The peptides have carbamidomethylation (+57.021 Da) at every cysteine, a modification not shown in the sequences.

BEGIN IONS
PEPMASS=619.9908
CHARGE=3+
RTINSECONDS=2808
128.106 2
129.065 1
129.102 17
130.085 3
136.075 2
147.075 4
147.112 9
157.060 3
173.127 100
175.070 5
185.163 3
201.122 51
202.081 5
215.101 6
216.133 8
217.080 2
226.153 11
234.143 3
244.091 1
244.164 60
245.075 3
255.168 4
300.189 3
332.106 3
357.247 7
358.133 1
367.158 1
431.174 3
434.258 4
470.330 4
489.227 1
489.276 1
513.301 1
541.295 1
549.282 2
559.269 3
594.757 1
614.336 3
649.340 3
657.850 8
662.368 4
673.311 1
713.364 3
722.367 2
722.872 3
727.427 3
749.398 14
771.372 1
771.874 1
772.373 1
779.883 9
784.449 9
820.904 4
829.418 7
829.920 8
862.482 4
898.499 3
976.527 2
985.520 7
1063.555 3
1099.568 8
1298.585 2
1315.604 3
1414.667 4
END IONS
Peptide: SLVDESKNSNGGAELLPK
Certainty: near certain, 99%
Mods: none
Formula: C78H132N22O30
Theoretical neutral mass: 1856.9480 Da
Precursor mass error: +1.4 ppm
Share of listed intensity explained: 82%
Cleavages seen: 14 of 17
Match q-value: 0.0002
Neutral mass: 1856.951 Da
Order taken from the database: S1-L2, G12-E14
Labelled peaks:
147.112 y(1)
244.164 y(2)
357.247 y(3)
470.330 y(4)
727.427 y(7)
784.449 y(8)
898.499 y(9)
985.520 y(10)
1099.568 y(11)
614.336 y(12)^2
657.850 y(13)^2
722.367 y(14)^2
779.883 y(15)^2
829.418 y(16)^2
201.122 b(2)
300.189 b(3)
129.102 y(1)-H2O
130.085 y(1)-NH3
226.153 y(2)-H2O
649.340 y(13)-NH3^2
713.364 y(14)-H2O^2
771.372 y(15)-NH3^2
820.904 y(16)-NH3^2
173.127 a(2)
129.065 int GA
202.081 int NS
215.101 int VD
216.133 int SK
217.080 int ES
245.075 int DE
332.106 int DES
431.174 int VDES
771.874 y(15)-NH3^2+i
772.373 y(15)-NH3^2+2i
829.920 y(16)^2+i
Probably co-isolated: SSSNLSLDSLSK [z=2] - b(2) 175.070, y(2) 234.143, y(4) 434.258, b(5) 489.227, y(5) 549.282, y(6) 662.368, y(7) 749.398, y(8) 862.482, y(9) 976.527, y(10) 1063.555

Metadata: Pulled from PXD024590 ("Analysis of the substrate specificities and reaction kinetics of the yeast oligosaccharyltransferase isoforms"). Material from Saccharomyces cerevisiae was analysed. The sample: strain: BY4742 derivative; material: purified oligosaccharyltransferase complex; genotype: OST3 complex only (ost6 deletion, OST3 overexpression, OST4-1D4 tag); extract: tryptic peptides, EndoH deglycosylated. The digestion used trypsin. Tandem mass spectra were obtained on Q Exactive by means of HCD fragmentation.